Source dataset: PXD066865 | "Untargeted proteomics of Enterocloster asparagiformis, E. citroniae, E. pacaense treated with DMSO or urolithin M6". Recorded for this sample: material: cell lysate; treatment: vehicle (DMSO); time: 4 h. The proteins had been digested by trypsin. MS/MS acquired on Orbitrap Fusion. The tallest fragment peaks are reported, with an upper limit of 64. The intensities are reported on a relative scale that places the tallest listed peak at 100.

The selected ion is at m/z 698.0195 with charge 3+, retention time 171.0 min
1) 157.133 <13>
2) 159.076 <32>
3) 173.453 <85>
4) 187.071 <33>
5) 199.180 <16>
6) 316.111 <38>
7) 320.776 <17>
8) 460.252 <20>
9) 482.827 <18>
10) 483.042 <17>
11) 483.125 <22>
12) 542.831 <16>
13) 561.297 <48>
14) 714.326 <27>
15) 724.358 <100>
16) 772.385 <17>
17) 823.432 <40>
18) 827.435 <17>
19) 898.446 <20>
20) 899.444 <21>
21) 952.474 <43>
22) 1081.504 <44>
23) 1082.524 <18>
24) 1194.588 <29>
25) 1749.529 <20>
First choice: DAEIDGLLALEEVYTDVAR
Confidence: near certain
Mods: none
Theoretical neutral mass: 2091.0372 Da
Matched intensity: 64%
Cleavages seen: 10 of 18
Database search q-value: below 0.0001
Labelled peaks: y(6)+ 724.358, y(5)+ 561.297, y(9)+ 1081.504, y(8)+ 952.474, y(7)+ 823.432, b(3)+ 316.111, b(2)+ 187.071, a(2)+ 159.076, y(10)+ 1194.588, b(7)+ 714.326, b(9)+ M+1 899.444, y(4)+ 460.252, b(9)+ 898.446